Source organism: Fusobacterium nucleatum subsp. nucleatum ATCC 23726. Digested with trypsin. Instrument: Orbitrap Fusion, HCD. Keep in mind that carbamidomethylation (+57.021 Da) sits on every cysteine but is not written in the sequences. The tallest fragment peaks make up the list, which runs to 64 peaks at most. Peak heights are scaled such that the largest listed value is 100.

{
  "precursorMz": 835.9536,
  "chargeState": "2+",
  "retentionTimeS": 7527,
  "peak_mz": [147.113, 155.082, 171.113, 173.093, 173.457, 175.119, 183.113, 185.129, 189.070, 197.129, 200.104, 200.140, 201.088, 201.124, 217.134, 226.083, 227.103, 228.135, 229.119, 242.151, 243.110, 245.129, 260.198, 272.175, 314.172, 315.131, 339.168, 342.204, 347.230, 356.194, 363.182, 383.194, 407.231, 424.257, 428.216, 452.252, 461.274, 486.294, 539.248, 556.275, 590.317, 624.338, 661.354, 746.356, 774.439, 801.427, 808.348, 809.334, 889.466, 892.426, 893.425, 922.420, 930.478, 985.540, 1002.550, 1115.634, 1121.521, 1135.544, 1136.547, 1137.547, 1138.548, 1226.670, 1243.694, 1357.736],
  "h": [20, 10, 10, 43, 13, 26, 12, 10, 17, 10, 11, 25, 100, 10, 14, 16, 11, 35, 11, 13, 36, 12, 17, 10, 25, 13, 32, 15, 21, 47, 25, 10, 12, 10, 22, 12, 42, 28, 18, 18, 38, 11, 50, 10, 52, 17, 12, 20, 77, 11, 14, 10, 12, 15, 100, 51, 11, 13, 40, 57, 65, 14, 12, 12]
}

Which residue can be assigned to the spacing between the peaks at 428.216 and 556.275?
Observed 128.059, residue mass 128.059, matched to glutamine (Q).

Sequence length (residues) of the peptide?
A total of 15 residues.

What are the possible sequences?
AELNQLLDLAENSIK - 99%

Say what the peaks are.
147.113  y1
173.093  a2
183.113  int. SI-H2O
185.129  int. LA
200.140  int. LN-CO
201.088  b2
201.124  int. SI
228.135  int. LN
229.119  int. LD
242.151  int. QL
243.110  int. NQ
260.198  y2
314.172  b3
315.131  int. AEN
342.204  int. LLD
347.230  y3
356.194  int. LNQ
428.216  b4
461.274  y4
539.248  b5-NH3
556.275  b5
590.317  y5
661.354  y6
774.439  y7
889.466  y8
1002.550  y9
1115.634  y10
1226.670  y11-NH3
1243.694  y11
1357.736  y12

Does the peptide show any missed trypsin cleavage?
Zero.

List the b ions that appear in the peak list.
b2, b3, b4 and b5.

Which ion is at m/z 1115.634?
mz=1115.634; ion=y10; description=the last 10 residues (LLDLAENSIK), charge 1+